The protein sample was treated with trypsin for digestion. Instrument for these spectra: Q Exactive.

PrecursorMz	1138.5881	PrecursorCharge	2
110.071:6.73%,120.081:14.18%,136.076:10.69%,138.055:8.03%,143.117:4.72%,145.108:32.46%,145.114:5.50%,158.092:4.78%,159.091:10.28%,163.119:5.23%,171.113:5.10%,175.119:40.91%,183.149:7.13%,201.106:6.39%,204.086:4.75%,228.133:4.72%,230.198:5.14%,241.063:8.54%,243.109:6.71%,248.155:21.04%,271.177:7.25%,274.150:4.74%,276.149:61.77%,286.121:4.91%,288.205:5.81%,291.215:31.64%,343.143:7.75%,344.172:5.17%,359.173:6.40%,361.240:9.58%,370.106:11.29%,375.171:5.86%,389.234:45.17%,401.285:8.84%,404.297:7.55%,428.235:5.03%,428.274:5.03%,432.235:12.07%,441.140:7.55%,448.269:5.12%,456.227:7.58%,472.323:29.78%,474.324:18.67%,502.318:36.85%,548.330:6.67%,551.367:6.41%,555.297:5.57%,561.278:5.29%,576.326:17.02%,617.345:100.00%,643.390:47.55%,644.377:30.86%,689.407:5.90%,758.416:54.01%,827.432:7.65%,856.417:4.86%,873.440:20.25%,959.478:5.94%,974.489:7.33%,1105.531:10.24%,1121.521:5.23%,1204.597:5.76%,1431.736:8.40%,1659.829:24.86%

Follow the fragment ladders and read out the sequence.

Charge 2+ and m/z 1138.5881 put the neutral mass of the precursor at 2275.162 Da.

The y series goes from the C-terminus, and its starting value is water plus a proton (19.018):
y1 175.119: +156.101 = R
y2 288.205: +113.086 = L/I
y3 401.285: +113.080 = L/I
y4 472.323: +71.038 = A
y6 643.390: +171.067 = a gap, perhaps G + N
y7 758.416: +115.026 = D
y8 873.440: +115.024 = a gap consistent with D
y9 974.489: +101.049 = T
y10 1105.531: +131.042 = M
y11 1204.597: +99.066 = V
y? 1431.736: +227.139 = a gap, perhaps A + R, or L/I + N, or Q + V
y? 1659.829: +228.093 = a gap, perhaps D + L/I, or E + V, or M + P, or N + N
MH+ exceeds the last y ion by 616.34, corresponding to residues not identified by this step

The b series is read from the N-terminus and starts from a proton (1.007):
b1 276.149: +275.142 = M with the terminal +144.10
b2 389.234: +113.085 = L/I
b3 502.318: +113.084 = L/I
b4 617.345: +115.027 = D
b? 959.478: +342.133 = residues not identified by this step

b 959.478 plus y 1431.736 differs from the neutral mass plus two protons by 114.04 = a gap consistent with N, or G + G
b 959.478 plus y 1204.597 differs from the neutral mass plus two protons by 113.10 = L/I

So far the sequence reads [iTRAQ4plex]-MLLD{228.093}{114.04}LVMT{115.024}D{171.067}ALLR, with masses in place of the unread parts. L = Leu or Ile.

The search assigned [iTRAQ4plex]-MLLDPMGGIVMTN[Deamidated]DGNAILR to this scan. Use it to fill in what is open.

228.093 = PM (calculated 228.093)
114.04 = GG (calculated 114.043)
115.024 = N[Deamidated] (calculated 115.027)
171.067 = GN (calculated 171.064)
Calculated mass 2275.150 Da; observed 2275.162 Da.

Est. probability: 0.85
Identified fragments: b4 = 617.345; b1 = 276.149; y7 = 758.416; y6 = 643.390; b2 = 389.234; y1 = 175.119; b3 = 502.318; tag ion = 145.108; y4 = 472.323; y16 = 1659.829; a1 = 248.155; y8 = 873.440; a3 = 474.324; y10 = 1105.531; a2 = 361.240; y3 = 401.285; y14 = 1431.736; internal-PMGG = 343.143; b6-H2O = 827.432; internal-PMGGI = 456.227; y9 = 974.489; y2-NH3 = 271.177; internal-GNA = 243.109; internal-MGGI = 359.173; b8 = 959.478; y2 = 288.205; y11 = 1204.597; internal-PMGGIV = 555.297; internal-GI = 171.113; internal-PMG = 286.121; y8-NH3 = 856.417; y1-NH3 = 158.092; internal-GGI = 228.133; internal-GI-CO = 143.117